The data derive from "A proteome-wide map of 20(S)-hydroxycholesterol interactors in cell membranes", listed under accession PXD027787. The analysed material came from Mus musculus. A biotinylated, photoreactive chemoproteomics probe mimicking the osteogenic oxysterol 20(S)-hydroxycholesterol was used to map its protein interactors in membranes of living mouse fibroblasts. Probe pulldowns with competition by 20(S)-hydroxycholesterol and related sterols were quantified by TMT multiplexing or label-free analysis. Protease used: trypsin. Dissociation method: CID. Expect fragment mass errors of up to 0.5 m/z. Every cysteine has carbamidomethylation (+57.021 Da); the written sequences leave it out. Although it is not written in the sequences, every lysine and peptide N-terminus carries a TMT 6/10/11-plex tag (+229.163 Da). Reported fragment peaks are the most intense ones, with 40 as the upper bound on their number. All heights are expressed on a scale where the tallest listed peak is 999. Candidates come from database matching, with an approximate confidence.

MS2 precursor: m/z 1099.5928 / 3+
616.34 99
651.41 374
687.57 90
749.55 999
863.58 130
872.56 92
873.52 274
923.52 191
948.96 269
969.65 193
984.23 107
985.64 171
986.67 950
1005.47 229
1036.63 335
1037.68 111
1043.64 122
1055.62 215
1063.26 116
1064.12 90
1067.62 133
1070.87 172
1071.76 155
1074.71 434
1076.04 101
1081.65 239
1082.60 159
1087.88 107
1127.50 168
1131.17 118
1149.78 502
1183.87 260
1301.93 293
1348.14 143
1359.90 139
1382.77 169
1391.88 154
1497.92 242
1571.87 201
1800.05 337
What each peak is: 651.41 -> y9(2+), 1497.92 -> y11 +PV, 749.55 -> y11(2+), 863.58 -> y13(2+) +ID, 969.65 -> y15(2+) +PD, 1074.71 -> y17(2+) +PL, 1131.17 -> y18(2+) +I, 985.64 -> y25(3+), 616.34 -> b4, 923.52 -> b7 +SGY, 1036.63 -> b8 +I, 1149.78 -> b9 +I, 1359.90 -> b11 +PL, 1571.87 -> b13 +PD, 1800.05 -> b15 +ID, 948.96 -> b16(2+) +P, 1382.77 -> y10-H2O, 1037.68 -> b8 isotope
Sequence: LSADSGYIIPLPDIDPVPEEEDLGKR
Confidence: highly likely, 90%
Not ruled out: nothing close
Monoisotopic mass: 3295.7593 Da
Error: -0.8 ppm
Share of listed intensity explained: 53%
Cleavages seen: 10 of 25
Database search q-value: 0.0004
From protein: Platelet-derived growth factor receptor alpha (Pdgfra, P26618)
Position in protein: 1012-1037
Taxon: Mus musculus
Stretches of unproven order: S2-D4, S5-Y7, P10-L11, P12-D13, I14-D15, P18-R26